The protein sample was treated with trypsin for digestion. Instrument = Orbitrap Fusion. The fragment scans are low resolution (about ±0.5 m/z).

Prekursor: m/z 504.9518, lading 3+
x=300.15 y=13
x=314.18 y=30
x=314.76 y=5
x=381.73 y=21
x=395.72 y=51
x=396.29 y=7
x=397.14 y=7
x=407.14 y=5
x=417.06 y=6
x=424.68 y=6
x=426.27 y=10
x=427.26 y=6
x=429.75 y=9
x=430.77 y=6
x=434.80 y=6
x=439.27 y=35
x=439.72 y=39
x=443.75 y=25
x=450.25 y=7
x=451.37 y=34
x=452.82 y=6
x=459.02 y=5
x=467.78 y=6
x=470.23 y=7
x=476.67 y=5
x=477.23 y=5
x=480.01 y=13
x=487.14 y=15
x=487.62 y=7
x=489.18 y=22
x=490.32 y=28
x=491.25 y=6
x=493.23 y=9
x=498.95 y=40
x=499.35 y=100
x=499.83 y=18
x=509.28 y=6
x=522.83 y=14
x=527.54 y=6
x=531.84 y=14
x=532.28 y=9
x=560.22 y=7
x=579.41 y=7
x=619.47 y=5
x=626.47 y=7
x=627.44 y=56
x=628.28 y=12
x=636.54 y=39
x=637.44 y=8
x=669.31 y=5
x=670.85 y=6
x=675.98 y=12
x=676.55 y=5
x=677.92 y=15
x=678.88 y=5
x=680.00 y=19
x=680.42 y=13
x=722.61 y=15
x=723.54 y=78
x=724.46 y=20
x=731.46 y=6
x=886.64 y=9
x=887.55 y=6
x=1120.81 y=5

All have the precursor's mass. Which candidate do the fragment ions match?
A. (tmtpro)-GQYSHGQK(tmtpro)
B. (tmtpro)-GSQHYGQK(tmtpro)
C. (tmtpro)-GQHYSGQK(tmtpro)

Candidate C. In terms of matched b and y ions, the counts are 8 for A, 6 for B and 13 for C.

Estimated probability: 99%
Ion assignments: 451.37 -> y1; 579.41 -> y2; 636.54 -> y3; 723.54 -> y4; 886.64 -> y5; 443.75 -> y5²⁺; 490.32 -> b2; 627.44 -> b3; 314.18 -> b3²⁺; 395.72 -> b4²⁺; 439.72 -> b5²⁺; 467.78 -> b6²⁺; 531.84 -> b7²⁺; 619.47 -> y3-NH3; 522.83 -> b7-H2O²⁺; 499.35 -> parent-H2O³⁺; 491.25 -> b2 isotope; 628.28 -> b3 isotope; 637.44 -> y3 isotope; 724.46 -> y4 isotope; 887.55 -> y5 isotope